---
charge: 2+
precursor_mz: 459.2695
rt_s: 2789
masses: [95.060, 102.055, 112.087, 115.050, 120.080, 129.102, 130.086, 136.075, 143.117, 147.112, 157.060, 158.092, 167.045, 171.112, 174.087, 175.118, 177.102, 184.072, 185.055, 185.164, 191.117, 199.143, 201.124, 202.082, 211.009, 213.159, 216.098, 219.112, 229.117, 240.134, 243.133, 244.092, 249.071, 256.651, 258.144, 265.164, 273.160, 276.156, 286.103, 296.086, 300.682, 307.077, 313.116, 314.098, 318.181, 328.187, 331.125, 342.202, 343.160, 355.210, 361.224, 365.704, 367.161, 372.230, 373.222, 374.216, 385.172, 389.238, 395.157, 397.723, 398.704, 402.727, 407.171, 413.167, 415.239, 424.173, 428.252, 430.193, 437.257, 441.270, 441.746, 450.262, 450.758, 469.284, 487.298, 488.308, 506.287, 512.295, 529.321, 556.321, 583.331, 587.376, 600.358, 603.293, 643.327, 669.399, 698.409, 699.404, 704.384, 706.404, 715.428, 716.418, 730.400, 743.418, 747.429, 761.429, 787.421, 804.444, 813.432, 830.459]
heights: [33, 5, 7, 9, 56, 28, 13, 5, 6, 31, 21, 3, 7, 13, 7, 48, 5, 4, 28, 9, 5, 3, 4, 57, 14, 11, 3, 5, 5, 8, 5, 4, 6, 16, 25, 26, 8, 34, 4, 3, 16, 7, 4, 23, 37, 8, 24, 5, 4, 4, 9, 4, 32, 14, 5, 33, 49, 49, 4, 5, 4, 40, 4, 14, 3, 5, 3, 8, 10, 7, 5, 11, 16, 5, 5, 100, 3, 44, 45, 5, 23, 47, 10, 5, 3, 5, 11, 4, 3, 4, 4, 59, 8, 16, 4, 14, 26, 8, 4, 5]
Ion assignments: {"y1 +R": 175.12, "y4 +PTR": 529.32, "y4^2+": 265.16, "y5 +A": 600.36, "y5^2+": 300.68, "y6 +F": 747.43, "y6^2+": 374.22, "y7 +G": 804.44, "y7^2+": 402.73, "b2 +LG": 171.11, "b3 +F": 318.18, "b7": 743.42, "y1-NH3": 158.09, "y3-NH3": 415.24, "y4-NH3": 512.30, "y4-NH3^2+": 256.65, "y5-NH3": 583.33, "y6-NH3": 730.40, "y6-NH3^2+": 365.70, "y7-NH3": 787.42, "a2": 143.12, "a7": 715.43, "precursor-H2O^2+": 450.26, "precursor-NH3^2+": 450.76, "PTR internal": 355.21, "Imm-R-NH3": 112.09, "Imm-F": 120.08}
Putative IDs:
1. LGFAPTRR (high, 90%)
2. IGFAPTRR (very low, 10%)
Molecular formula: C41H68N14O10; Share of listed intensity explained: 35%; Cleavages seen: 5 of 7; Measured neutral mass: 916.524 Da; Residues the ladder does not order: P5-R7

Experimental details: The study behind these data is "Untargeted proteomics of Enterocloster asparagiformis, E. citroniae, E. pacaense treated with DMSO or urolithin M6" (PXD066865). Enzyme used for proteolysis: trypsin. Run on Orbitrap Fusion.